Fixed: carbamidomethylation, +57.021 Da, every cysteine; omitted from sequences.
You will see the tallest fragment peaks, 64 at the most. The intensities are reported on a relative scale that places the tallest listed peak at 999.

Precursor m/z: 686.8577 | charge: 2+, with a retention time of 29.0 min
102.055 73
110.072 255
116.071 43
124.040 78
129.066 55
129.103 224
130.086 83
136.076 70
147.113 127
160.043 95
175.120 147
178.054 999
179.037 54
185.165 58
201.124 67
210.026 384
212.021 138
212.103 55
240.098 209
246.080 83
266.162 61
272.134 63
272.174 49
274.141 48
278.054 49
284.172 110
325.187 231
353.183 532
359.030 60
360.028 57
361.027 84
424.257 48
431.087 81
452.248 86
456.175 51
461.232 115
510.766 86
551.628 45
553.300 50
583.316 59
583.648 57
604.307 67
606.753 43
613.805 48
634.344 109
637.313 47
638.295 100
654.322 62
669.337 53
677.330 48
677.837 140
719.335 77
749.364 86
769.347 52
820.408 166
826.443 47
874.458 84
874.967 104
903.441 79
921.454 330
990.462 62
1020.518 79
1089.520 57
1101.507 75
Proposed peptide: [-17.0265]-QQIVTADHNVHK - 99%
PTMs: cyclisation to pyroglutamate on the N-terminus
Formula: C59H93N19O19
Mass error: +8.3 ppm
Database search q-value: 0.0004
Measured neutral mass: 1371.701 Da
Order taken from the database: Q1-Q2, H8-N9
Labelled peaks: 110.07 immonium H, 129.10 y1-18, 130.09 y1-17, 147.11 y1, 201.12 int VT, 212.10 a2, 240.10 b2, 266.16 y2-18, 284.17 y2, 325.19 a3, 353.18 b3, 424.26 a4, 452.25 b4, 461.23 y8(2+), 510.77 y9(2+), 553.30 b5, 613.81 b11(2+), 634.34 y5, 749.36 y6, 820.41 y7, 903.44 y8-18, 921.45 y8, 990.46 b9, 1020.52 y9

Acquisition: Proteolysis: trypsin. Measured on Q Exactive (HCD).